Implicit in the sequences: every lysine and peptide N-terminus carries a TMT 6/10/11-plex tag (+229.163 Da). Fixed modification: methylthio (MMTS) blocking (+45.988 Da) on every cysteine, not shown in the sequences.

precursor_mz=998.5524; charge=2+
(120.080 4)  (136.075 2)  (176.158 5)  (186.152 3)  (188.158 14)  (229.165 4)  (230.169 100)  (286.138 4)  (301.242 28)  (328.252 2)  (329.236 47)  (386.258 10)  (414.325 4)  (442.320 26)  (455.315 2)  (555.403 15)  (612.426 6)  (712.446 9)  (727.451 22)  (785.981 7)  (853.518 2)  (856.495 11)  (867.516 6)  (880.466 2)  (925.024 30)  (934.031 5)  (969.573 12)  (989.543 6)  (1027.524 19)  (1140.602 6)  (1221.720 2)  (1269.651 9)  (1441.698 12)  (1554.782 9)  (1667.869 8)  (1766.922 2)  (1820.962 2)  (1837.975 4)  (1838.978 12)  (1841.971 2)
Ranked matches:
  VILGDELPKFYDE: 99%
Formula: C88[13C]8H148N16[15N]2O27; Calculated mass: 1995.0970 Da; Share of listed intensity explained: 86%; Bond coverage: 11 of 12; Neutral mass: 1995.090 Da
Assigned peaks:
tag ion	230.169
b1	329.236
b12++	925.024
a1	301.242
b2	442.320
b5	727.451
y6	1027.524
b3	555.403
y10	1441.698
b7	969.573
b6	856.495
y11	1554.782
y8	1269.651
b9++	712.446
y12	1667.869
b10++	785.981
b11++	867.516
parent-H2O++	989.543
y7	1140.602
b4	612.426
a2	414.325
LGD internal	286.138
imm(F)	120.080
PKFYD internal	880.466
imm(Y)	136.075
PK internal	455.315

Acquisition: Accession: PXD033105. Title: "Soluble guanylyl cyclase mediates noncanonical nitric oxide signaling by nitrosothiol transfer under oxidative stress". Species in the dataset: Mus musculus and Rattus norvegicus. Digestion protease: trypsin. The spectra were recorded on Q Exactive HF.